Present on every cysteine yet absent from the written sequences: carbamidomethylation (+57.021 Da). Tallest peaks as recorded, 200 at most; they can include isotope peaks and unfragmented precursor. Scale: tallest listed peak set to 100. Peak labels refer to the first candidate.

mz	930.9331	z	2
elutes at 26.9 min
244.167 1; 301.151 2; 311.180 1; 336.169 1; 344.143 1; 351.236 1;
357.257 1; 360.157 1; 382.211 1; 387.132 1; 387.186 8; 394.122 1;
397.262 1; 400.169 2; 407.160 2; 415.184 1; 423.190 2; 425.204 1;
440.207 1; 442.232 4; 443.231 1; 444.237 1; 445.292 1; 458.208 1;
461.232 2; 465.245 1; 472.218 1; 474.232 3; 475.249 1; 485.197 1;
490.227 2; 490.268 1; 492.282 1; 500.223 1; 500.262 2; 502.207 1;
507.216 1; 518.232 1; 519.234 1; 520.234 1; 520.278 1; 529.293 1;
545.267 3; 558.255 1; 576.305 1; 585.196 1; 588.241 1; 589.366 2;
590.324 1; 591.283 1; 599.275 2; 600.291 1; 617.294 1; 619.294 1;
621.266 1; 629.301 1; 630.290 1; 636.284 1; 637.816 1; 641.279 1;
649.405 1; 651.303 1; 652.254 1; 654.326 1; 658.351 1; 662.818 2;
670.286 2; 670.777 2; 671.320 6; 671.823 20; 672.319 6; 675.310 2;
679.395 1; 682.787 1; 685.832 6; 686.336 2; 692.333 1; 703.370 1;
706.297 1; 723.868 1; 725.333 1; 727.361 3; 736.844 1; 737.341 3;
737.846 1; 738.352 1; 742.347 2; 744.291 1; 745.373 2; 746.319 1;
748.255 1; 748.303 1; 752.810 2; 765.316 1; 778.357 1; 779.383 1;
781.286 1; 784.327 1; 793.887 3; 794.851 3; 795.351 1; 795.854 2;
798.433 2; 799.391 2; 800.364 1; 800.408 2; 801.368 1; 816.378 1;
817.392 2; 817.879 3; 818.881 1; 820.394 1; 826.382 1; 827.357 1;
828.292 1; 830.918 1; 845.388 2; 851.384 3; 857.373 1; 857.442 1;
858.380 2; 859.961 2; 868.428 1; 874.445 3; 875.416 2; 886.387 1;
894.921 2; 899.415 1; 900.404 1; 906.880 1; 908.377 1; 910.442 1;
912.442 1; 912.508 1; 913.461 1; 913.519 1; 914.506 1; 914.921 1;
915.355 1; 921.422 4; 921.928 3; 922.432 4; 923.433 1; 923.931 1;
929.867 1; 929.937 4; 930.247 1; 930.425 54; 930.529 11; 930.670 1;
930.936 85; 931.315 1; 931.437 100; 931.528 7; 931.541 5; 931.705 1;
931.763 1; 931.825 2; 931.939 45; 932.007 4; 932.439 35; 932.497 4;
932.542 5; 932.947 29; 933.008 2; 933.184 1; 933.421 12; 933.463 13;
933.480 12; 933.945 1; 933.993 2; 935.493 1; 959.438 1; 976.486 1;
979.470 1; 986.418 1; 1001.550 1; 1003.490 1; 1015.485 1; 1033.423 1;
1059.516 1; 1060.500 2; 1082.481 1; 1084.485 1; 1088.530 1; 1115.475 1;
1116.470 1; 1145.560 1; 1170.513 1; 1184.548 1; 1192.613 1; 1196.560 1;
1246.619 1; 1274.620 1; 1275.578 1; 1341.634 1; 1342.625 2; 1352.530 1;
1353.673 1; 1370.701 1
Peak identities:
- y2, 244.167
- y5, 529.293
- y7, 779.383
- y13^2, 685.832
- b3, 344.143
- b6, 725.333
- b7, 826.382
- b10, 1082.481
- b14^2, 752.810
- b14-NH3^2, 744.291
- b15-H2O^2, 800.364
- prec^2, 930.936
- y13^2 iso1, 686.336
- prec^2 iso1, 931.437
ID: LDDFPHTGAQSYGDLPK 0.90
Mods: none
Precursor mass error: -9.3 ppm
Residues whose order the peaks leave open: L1-D3, P5-H6, G8-Q10, S11-Y12, G13-D14, P16-K17
Another precursor seems to contribute: ASIDMPGQGEGASLASPDR/2 at m/z 929.93, with b4 387.186, y4 474.232, y5 545.267, y6 658.351, b9 857.373, b10 986.418, y14 1341.634

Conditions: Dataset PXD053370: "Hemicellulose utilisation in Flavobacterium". Sample: Flavobacterium sp. F52. The sample: strain: DSM2064 (UW101); material: whole cells; medium: minimal A medium with xyloglucan. The digesting enzyme was trypsin. The mass spectrometer used for acquisition was Orbitrap Fusion.